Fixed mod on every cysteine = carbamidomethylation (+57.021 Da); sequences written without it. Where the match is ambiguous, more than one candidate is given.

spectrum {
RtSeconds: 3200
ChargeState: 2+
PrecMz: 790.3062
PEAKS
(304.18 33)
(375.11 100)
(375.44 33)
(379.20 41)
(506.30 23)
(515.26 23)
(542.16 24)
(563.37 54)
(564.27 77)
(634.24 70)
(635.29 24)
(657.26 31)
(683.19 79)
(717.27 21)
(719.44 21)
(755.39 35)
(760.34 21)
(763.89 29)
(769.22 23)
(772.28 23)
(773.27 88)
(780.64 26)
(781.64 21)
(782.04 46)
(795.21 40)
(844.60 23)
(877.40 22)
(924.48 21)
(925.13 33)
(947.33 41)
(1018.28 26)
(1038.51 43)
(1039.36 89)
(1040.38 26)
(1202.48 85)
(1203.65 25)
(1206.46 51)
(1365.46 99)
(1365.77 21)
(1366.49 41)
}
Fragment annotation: y2 at 304.18; y3 at 375.11; b3 at 379.20; y4 at 506.30; b4 at 542.16; y5 at 563.37; y6 at 634.24; y6 M+1 at 635.29; b5 at 657.26; y11^2 at 683.19; b6-NH3 at 769.22; y9 at 1038.51
First choice: SQYYDECAGMAER
How sure: confident, 99%
Modified residues: only the fixed ones | Calculated mass: 1578.6079 Da | Error: -6.4 ppm | Intensity explained: 33% | Cleavages seen: 9 of 12 | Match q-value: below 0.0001 | Protein: Aspartate aminotransferase (AB1Y20_009529, A0AB34K0Z0) | Protein positions: 346-358 | Neutral mass: 1578.598 Da

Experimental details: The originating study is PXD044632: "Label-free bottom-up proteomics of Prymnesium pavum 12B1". The material is from Prymnesium parvum. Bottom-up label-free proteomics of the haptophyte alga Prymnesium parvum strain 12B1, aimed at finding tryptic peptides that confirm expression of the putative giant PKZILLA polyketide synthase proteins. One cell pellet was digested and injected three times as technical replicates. Proteolysis: trypsin. Fragment spectra were generated by CID and measured on Orbitrap Fusion. Fragment tolerance: 0.5 m/z.